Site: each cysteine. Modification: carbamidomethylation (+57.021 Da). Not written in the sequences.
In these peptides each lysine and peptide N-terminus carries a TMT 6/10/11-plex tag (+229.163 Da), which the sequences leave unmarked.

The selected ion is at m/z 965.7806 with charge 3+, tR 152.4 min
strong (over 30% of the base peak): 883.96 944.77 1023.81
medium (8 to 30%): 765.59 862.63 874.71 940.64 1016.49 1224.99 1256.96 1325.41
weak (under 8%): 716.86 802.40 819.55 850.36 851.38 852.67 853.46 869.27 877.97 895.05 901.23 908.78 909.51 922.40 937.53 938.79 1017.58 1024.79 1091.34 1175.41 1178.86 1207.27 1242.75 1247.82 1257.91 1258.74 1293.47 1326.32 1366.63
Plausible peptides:
1) ASEVGEVDLERDSSLGGDYM[Oxidation]GVHPM (prob. 0.90)
2) ASEVGEVDLERDSSLGGDYMGVHPM[Oxidation] (prob. 0.05)
Positional isomers that this scan does not fully resolve.
Elemental formula: C118[13C]4H192N31[15N]O45S2
Monoisotopic mass: 2894.3265 Da
Bond coverage: 11 of 24
From protein: Bile acid-CoA:amino acid N-acyltransferase (Baat, Q63276)
Protein positions: 52-76
Protein's organism: Rattus norvegicus
Specificity: one end was not made by the enzyme
Residues whose order the peaks leave open: A1-E6, V7-D8, R11-D12, L15-G16, G17-D18, Y19-G21, P24-M25
Peaks accounted for for the leading candidate: y7 850.36 | y13 1366.63 | y15(2+) +RD 819.55 | y16(2+) +E 883.96 | y17(2+) +L 940.64 | b6 802.40 | b8 +VD 1016.49 | b12(2+) 765.59 | b14(2+) +SS 852.67 | b16(2+) +LG 937.53 | b18(2+) +GD 1023.81 | b21(2+) +YM[Oxidation]G 1207.27 | b22(2+) +V 1256.96 | b23(2+) +H 1325.41 | y7 13C 851.38 | b8 13C 1017.58

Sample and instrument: This one is from Rattus norvegicus. Sample conditions: strain: Han Wistar (RjHan:WI); time: 12 weeks on diet; diet: CDAA and CSAA animals mixed in one TMT plex. The peptides come from proteins digested with trypsin. MS2 spectra: CID, acquired on Orbitrap Fusion Lumos. Fragment tolerance: 0.5 m/z.